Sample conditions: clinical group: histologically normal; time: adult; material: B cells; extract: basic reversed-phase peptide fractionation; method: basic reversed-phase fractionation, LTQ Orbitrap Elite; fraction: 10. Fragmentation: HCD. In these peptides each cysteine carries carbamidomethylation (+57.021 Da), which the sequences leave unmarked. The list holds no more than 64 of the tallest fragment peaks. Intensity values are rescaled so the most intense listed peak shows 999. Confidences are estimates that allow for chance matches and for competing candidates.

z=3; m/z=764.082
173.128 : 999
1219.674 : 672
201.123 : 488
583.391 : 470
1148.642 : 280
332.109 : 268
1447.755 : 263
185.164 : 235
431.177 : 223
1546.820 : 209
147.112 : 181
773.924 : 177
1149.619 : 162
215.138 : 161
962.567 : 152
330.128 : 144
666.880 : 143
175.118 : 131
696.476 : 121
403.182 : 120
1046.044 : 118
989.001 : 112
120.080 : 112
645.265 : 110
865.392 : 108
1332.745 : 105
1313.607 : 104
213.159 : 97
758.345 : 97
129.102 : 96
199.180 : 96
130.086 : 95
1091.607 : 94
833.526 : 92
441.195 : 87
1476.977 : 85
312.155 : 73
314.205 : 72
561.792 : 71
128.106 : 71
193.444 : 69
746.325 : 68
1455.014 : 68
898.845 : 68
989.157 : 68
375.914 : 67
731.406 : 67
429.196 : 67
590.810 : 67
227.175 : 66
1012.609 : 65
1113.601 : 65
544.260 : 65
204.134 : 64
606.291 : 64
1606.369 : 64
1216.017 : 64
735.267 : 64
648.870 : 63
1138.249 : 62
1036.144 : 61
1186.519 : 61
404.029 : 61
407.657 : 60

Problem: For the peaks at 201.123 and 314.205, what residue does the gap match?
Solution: Here the gap is 113.082, a match for leucine or isoleucine (L/I) with its residue mass of 113.084.

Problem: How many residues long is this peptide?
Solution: 21 residues in total.

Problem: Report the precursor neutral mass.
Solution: (m/z − 1.00728) × 3 = 2289.224 Da.

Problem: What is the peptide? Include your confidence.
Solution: SIITDDVVDIAGEEHLPVLVR
Estimated confidence: high, 99%

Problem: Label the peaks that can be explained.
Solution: 175.118 is y1, 583.391 is y5, 696.476 is y6, 833.526 is y7, 962.567 is y8, 1091.607 is y9, 1148.642 is y10, 1219.674 is y11, 1332.745 is y12, 666.880 is y12^2, 1447.755 is y13, 1546.820 is y14, 773.924 is y14^2, 989.001 is y18^2, 201.123 is b2, 314.205 is b3, 173.128 is a2, 185.164 is internal VL-CO, 199.180 is internal II-CO, 213.159 is internal VL, 215.138 is internal IT, 227.175 is internal II, 330.128 is internal DDV, 332.109 is internal TDD, 429.196 is internal DDVV, 431.177 is internal TDDV

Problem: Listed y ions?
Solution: y1, y5, y6, y7, y8, y9, y10, y11, y12, y13, y14 and y18.

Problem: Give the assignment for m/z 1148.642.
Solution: m/z 1148.642 corresponds to y10, i.e. the last 10 residues (GEEHLPVLVR), charge 1+.

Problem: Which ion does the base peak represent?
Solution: m/z 173.128 corresponds to a2, i.e. the first 2 residues (SI), charge 1+, minus CO.